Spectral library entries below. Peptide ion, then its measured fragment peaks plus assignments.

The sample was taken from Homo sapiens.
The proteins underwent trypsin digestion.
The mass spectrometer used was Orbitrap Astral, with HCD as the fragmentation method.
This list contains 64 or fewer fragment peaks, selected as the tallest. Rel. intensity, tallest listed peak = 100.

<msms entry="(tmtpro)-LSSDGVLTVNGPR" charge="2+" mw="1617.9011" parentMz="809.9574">
<m_z>912.526 1457.767 1463.793 1461.784 863.481 1201.612 1460.786 418.297 230.169 1456.780 800.946 312.167 707.385 233.181 1059.604 764.411 1439.792 426.211 272.171 1446.758 895.514 305.213 976.563 204.087 1440.749 756.438 329.192 390.305 1314.706 1389.769 1083.187 1386.744 931.138 138.055 868.496 1178.274 563.256 905.416 1096.570 408.201 472.214 1172.593 1417.768 376.249 1010.529 1077.617 894.509 722.715 1114.589 443.236 765.766 580.358 625.970 1488.772 301.128 1399.767 643.354 796.367 1413.767 766.370 175.118 1023.508 1445.776 750.422</m_z>
<y>100 70 38 38 25 23 23 21 16 16 16 15 14 12 12 11 11 10 10 10 10 10 9 9 9 9 8 8 8 7 7 7 6 6 6 6 6 6 5 5 5 5 5 5 5 5 5 5 5 5 5 5 5 5 5 5 5 5 4 4 4 4 4 4</y>
<label>"y9" "" "" "" "b6" "y12" "" "b1" "" "" "precursor-H2O^2+" "y3-NH3" "b4" "" "b8-H2O" "b5" "" "y4-NH3" "y2" "" "" "tag ion" "b7" "" "" "y7" "y3" "a1" "" "" "" "" "" "" "" "" "" "" "y11-H2O" "" "" "" "" "" "y10-NH3" "b8" "y9-H2O" "" "y11" "y4" "" "" "" "" "" "" "y6" "" "" "" "y1" "" "" ""</label>
</msms>
Match confidence: very high

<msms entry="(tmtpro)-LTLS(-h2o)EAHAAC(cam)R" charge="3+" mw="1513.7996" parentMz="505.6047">
<m_z>434.256 883.380 110.071 519.345 418.297 477.296 477.221 136.075 336.213 307.644 175.118 767.403 501.338 535.832 1433.493 645.334 614.286 406.186 701.451 406.264 209.104 685.317 305.214 230.170 664.361 688.353 559.321 814.356 834.734 830.489 392.252 351.230 491.354 620.312 640.913 475.320 430.278 549.238 441.941 889.757 936.082 478.202 390.305 572.274 663.358 576.328 785.640 404.286 233.188 746.368 1097.522 707.974 760.609 941.125 882.496 487.280 632.425 389.161 223.107 650.348 802.503 212.092 335.148 407.168</m_z>
<y>100 46 37 35 31 30 25 22 18 17 15 12 12 11 11 11 11 10 10 10 9 9 9 8 8 8 7 7 7 7 7 7 7 7 6 6 6 6 6 6 6 6 5 5 5 5 5 5 5 5 5 5 4 4 4 4 4 4 4 4 4 4 4 3</y>
<label>"" "y8" "H immonium" "b2" "b1" "" "y4" "" "" "y5^2+" "y1" "" "b2-H2O" "" "" "" "y5" "y3" "b4" "" "internal AH" "y6" "tag ion" "" "" "" "" "y7" "" "b5" "" "" "a2" "" "" "" "" "" "" "" "" "" "a1" "" "" "" "" "" "" "" "y10" "" "" "" "" "" "b3" "y3-NH3" "" "" "" "" "y2" "internal S(-h2o)EAH"</label>
</msms>
Match confidence: high